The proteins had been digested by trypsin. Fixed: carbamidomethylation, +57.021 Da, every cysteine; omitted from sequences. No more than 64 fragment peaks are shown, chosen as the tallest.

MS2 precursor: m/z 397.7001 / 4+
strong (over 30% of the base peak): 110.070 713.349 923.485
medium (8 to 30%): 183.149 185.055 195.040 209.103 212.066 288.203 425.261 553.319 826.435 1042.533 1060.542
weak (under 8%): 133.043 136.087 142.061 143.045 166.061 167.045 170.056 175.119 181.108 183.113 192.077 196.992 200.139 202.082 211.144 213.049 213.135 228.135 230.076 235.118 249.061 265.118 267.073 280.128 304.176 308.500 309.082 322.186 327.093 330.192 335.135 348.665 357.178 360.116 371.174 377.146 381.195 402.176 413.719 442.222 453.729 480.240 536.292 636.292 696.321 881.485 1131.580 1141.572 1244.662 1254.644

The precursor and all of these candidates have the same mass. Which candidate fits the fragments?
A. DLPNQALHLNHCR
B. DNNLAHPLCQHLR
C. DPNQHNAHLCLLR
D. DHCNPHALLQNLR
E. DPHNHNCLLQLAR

Pick B, DNNLAHPLCQHLR.

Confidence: 99%
Assigned peaks:
* 110.07 = immonium H
* 133.04 = immonium C(cam)
* 175.12 = y1
* 181.11 = int. AH-CO
* 183.15 = int. PL-CO
* 200.14 = int. NL-CO
* 202.08 = a2
* 209.10 = int. AH
* 211.14 = int. PL
* 212.07 = b2-H2O
* 213.05 = b2-NH3
* 213.14 = y3++
* 228.14 = int. NL
* 230.08 = b2
* 235.12 = int. HP
* 288.20 = y2
* 308.50 = y7+++
* 322.19 = int. LAH
* 327.09 = b3-NH3
* 348.67 = y5-NH3++
* 357.18 = y5++
* 371.17 = int. PLC
* 413.72 = y6++
* 425.26 = y3
* 453.73 = y7-NH3++
* 536.29 = y4-NH3
* 553.32 = y4
* 636.29 = int. PLCQH
* 696.32 = y5-NH3
* 713.35 = y5
* 826.44 = y6
* 923.49 = y7
* 1060.54 = y8
* 1131.58 = y9
* 1244.66 = y10